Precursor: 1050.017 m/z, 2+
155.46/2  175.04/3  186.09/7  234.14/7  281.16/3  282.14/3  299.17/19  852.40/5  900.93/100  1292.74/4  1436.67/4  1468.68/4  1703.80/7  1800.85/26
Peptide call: NALPPGLGSQNGESDESLVSK
Confidence: 90%
Mods: none; Theoretical neutral mass: 2098.0178 Da; Matched intensity: 91%; Bonds covered: 4 of 20; Precursor neutral mass: 2098.019 Da; Order not fixed by the main ion series: N1-A2, P5-V19, S20-K21
Ion assignments:
155.46/2(unknown)  175.04/3(unknown)  186.09/7(b2)  234.14/7(y2)  281.16/3(b3-18)  282.14/3(b3-17)  299.17/19(b3)  852.40/5(y17^2+)  900.93/100(y18^2+)  1292.74/4(unknown)  1436.67/4(unknown)  1468.68/4(unknown)  1703.80/7(y17)  1800.85/26(y18)

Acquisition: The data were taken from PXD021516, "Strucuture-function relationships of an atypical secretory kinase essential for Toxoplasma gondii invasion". The material is from Toxoplasma gondii GT1. Cleavage enzyme: trypsin. MS/MS acquired on Q Exactive Plus.